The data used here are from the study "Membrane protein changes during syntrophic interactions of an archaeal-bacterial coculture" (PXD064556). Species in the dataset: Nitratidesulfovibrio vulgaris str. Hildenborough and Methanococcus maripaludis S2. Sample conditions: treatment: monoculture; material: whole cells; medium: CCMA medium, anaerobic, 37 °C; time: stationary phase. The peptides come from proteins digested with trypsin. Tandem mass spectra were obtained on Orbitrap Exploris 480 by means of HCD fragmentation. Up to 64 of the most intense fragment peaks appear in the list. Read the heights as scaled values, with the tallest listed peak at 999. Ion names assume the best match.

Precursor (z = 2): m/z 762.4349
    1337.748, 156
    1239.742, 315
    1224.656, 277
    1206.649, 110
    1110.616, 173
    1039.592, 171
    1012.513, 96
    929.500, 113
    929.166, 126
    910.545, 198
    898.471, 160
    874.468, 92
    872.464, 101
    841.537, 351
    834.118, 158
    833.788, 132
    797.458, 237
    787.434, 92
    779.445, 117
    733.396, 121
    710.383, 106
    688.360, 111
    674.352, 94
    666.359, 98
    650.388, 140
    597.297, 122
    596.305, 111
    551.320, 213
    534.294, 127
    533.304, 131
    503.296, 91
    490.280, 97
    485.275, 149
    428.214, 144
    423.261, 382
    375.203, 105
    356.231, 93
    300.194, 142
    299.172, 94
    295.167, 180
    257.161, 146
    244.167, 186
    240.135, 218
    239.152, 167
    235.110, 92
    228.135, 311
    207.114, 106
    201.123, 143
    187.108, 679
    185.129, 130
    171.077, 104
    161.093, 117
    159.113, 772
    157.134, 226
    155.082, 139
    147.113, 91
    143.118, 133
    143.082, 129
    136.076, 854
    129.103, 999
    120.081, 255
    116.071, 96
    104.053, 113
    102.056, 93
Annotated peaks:
immonium E: 102.056
immonium F: 120.081
immonium Y: 136.076
a2: 159.113
b2: 187.108
int. LN: 228.135
int. QK: 257.161
y2: 295.167
int. LNA: 299.172
b3: 300.194
int. VQK: 356.231
int. FVQ: 375.203
y3: 423.261
int. LNAE: 428.214
b5: 485.275
int. FVQK: 503.296
y4-NH3: 534.294
y4: 551.320
b6-H2O: 596.305
b6-NH3: 597.297
y5: 650.388
b12-NH3 2+: 688.360
b7-NH3: 710.383
y6: 797.458
b8: 874.468
y7: 910.545
y8: 1039.592
y9: 1110.616
y10-H2O: 1206.649
y10: 1224.656
y11: 1337.748
Candidates:
1) SVLNAELFVQKYL [confident, 99%]
Calculated mass: 1522.8395 Da | Matched intensity: 55% | Bond coverage: 10 of 12 | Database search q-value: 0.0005 | Protein: Aspartate-semialdehyde dehydrogenase (asd, Q6LXG0) | Location: 336-348 | Organism: Methanococcus maripaludis | Observed mass: 1522.855 Da | Termini: one end was not made by the enzyme | Order not shown by the fragments: S1-V2, Y12-L13